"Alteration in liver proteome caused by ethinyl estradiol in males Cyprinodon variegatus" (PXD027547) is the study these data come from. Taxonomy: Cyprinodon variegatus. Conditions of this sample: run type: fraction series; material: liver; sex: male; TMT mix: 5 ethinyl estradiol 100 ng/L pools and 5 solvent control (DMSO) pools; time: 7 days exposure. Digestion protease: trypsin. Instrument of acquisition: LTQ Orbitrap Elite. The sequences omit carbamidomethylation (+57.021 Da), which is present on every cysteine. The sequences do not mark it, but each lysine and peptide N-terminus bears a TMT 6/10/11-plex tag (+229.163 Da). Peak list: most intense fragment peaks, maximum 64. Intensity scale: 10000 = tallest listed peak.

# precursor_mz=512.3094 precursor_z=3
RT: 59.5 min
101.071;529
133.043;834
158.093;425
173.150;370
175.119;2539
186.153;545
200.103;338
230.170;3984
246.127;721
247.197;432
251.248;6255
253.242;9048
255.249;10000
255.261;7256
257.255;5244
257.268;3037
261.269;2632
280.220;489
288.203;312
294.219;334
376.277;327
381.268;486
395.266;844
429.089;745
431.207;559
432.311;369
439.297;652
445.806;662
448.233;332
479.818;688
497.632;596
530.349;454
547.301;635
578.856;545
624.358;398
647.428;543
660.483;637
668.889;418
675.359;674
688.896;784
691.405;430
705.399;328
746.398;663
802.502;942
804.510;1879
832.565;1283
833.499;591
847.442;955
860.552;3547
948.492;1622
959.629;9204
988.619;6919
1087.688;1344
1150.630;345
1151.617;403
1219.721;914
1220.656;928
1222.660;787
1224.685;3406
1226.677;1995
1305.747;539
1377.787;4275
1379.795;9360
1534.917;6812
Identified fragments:
175.119,y_1
288.203,y_2
448.233,y_3
547.301,y_4
675.359,y_5
746.398,y_6
847.442,y_7
948.492,y_8
294.219,b_1^2
395.266,b_3^2
860.552,b_4
988.619,b_5
1087.688,b_6
624.358,b_7^2
158.093,y_1-NH3
431.207,y_3-NH3
660.483,a_2
832.565,a_4
1534.917,precursor
101.071,imm(Q)
133.043,imm(C(cam))
230.170,cleaved tag
Proposed peptide: KTTAQVCLR (high, 99%)
Elemental formula: C60[13C]8H121N17[15N]2O18S; Monoisotopic mass: 1533.9067 Da; Precursor error: -0.2 ppm; Explained intensity: 29%; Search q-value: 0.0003; Source protein: Aldo-keto reductase family 1 member D1 (A0A3Q2CBN5); Protein positions: 253-261; Neutral mass: 1533.906 Da